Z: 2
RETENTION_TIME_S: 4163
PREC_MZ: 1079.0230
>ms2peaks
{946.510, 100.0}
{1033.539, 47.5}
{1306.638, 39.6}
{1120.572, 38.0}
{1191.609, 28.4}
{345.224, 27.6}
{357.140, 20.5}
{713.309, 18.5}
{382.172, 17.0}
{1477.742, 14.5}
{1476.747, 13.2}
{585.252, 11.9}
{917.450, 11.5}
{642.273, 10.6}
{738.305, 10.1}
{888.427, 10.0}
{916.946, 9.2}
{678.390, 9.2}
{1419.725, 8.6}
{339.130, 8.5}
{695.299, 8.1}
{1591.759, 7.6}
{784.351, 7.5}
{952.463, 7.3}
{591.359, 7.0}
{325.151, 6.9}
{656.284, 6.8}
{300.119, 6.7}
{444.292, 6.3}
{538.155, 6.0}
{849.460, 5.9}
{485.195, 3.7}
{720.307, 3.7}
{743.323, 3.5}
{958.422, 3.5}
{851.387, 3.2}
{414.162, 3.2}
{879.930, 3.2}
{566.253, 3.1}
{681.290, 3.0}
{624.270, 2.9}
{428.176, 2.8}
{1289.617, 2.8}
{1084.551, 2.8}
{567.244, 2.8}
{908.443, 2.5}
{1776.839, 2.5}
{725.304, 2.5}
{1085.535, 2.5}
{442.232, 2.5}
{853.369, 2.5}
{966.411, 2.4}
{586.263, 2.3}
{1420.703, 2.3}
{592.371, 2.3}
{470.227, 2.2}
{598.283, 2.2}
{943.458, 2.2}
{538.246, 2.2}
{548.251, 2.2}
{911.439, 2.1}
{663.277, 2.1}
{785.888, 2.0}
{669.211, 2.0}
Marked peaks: 345.22 = y3+ +GLR | 444.29 = y4+ +V | 591.36 = y5+ +F | 678.39 = y6+ +S | 849.46 = y8+ +GN | 946.51 = y9+ +P | 1033.54 = y10+ +S | 1120.57 = y11+ +S | 1191.61 = y12+ +A | 1306.64 = y13+ +D | 1419.73 = y14+ +L | 1476.75 = y15+ +G | 1591.76 = y16+ +D | 888.43 = y18++ +PS | 916.95 = y19++ +G | 952.46 = y20++ +A | 325.15 = b4+ | 382.17 = b5+ +G | 566.25 = b7+ +PS | 681.29 = b8+ +D | 738.31 = b9+ +G | 851.39 = b10+ +L | 966.41 = b11+ +D | 1289.62 = y13-NH3+ | 879.93 = y18-NH3++ | 908.44 = y19-NH3++ | 943.46 = y20-H2O++ | 548.25 = b7-H2O+ | 663.28 = b8-H2O+ | 300.12 = int(PSD) | 357.14 = int(GPSD) | 470.23 = int(PSDGL) | 585.25 = int(PSDGLD) | 917.45 = y19++ isotope | 1477.74 = y15+ isotope
Likeliest peptide: (pyro)-QAAAGPSDGLDASSPGNSFVGLR, probability 0.99
Mods: cyclisation to pyroglutamate on the N-terminus; Chemical formula: C91H141N27O34; Calculated mass: 2156.0134 Da; Error: +8.4 ppm; Matched intensity: 80%; Backbone bonds with an ion: 16 of 22; Protein match: TP53-binding protein 1 (TP53BP1, Q12888); Residues: 1468-1490; Species: Homo sapiens; Precursor neutral mass: 2156.031 Da

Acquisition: Biological source: Homo sapiens. Fragmented using HCD.